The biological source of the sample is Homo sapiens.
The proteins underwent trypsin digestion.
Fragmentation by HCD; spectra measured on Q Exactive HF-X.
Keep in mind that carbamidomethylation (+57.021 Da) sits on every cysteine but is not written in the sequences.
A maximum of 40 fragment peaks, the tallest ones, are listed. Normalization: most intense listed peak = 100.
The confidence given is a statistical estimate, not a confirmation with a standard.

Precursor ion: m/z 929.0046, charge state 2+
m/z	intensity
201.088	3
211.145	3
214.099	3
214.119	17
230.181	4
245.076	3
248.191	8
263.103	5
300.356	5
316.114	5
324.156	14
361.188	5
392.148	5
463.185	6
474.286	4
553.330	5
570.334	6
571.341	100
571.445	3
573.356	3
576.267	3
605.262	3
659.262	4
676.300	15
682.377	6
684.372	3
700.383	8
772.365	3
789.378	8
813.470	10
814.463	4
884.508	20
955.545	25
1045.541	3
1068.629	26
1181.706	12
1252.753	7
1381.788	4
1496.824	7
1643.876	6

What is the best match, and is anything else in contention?
- NVFDEAILAALEPPEPK(+4.03) (confidence 0.99)

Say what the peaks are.
201.09 is EA internal, 214.12 is b_2, 230.18 is y_2-H2O, 245.08 is DE internal, 248.19 is y_2, 263.10 is FD internal, 316.11 is DEA internal, 324.16 is EPP internal, 361.19 is b_3, 392.15 is FDE internal, 463.19 is FDEA internal, 474.29 is y_4, 553.33 is y_5-H2O, 571.34 is y_5, 605.26 is b_5, 659.26 is b_6-NH3, 676.30 is b_6, 682.38 is y_6-H2O, 700.38 is y_6, 772.37 is b_7-NH3, 789.38 is b_7, 813.47 is y_7, 884.51 is y_8, 955.55 is y_9, 1068.63 is y_10, 1181.71 is y_11, 1252.75 is y_12, 1381.79 is y_13, 1496.82 is y_14, 1643.88 is y_15

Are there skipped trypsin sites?
Zero.

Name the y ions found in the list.
y2, y4, y5, y6, y7, y8, y9, y10, y11, y12, y13, y14 and y15.

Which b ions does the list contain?
b2, b3, b5, b6 and b7.